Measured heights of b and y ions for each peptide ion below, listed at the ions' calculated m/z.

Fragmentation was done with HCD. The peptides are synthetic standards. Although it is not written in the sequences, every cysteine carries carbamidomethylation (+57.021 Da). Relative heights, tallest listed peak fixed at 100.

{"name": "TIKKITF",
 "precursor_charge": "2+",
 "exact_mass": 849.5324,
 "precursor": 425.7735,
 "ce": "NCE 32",
 "m_z": [749.492, 685.461, 636.408, 584.413, 508.313, 471.329, 375.250, 343.234, 318.708, 292.710, 267.134, 215.139, 166.086],
 "int": [4, 8, 100, 18, 21, 34, 16, 11, 4, 2, 25, 22, 37],
 "assignment": ["y6+", "b6+", "y5+", "b5+", "y4+", "b4+", "y6++", "b3+", "y5++", "b5++", "y2+", "b2+", "y1+"]}

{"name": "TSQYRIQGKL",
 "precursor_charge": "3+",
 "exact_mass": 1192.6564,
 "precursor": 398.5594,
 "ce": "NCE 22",
 "m_z": [558.361, 546.812, 531.788, 503.296, 445.277, 439.266, 357.735, 317.218, 260.197, 189.087, 132.102],
 "int": [2, 99, 2, 100, 2, 40, 6, 5, 1, 25, 5],
 "assignment": ["y5+", "y9++", "b9++", "y8++", "y4+", "y7++", "y6++", "y3+", "y2+", "b2+", "y1+"]}

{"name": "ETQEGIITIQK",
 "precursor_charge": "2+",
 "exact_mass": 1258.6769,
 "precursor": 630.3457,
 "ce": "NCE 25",
 "m_z": [1113.579, 1029.594, 901.535, 872.436, 772.493, 771.388, 715.471, 658.304, 602.387, 565.824, 545.220, 515.301, 489.303, 488.199, 388.255, 359.156, 275.171, 231.098, 147.113],
 "int": [1, 17, 59, 2, 100, 4, 19, 8, 95, 6, 4, 22, 73, 8, 16, 9, 22, 9, 15],
 "assignment": ["b10+", "y9+", "y8+", "b8+", "y7+", "b7+", "y6+", "b6+", "y5+", "y10++", "b5+", "y9++", "y4+", "b4+", "y3+", "b3+", "y2+", "b2+", "y1+"]}

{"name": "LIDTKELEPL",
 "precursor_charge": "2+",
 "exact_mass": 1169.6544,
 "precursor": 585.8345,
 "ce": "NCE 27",
 "m_z": [1057.578, 944.494, 942.514, 813.472, 728.419, 700.388, 571.345, 443.250, 342.202, 229.155, 227.175, 132.102],
 "int": [5, 45, 50, 6, 2, 6, 2, 2, 4, 100, 18, 7],
 "assignment": ["y9+", "y8+", "b8+", "b7+", "y6+", "b6+", "b5+", "b4+", "b3+", "y2+", "b2+", "y1+"]}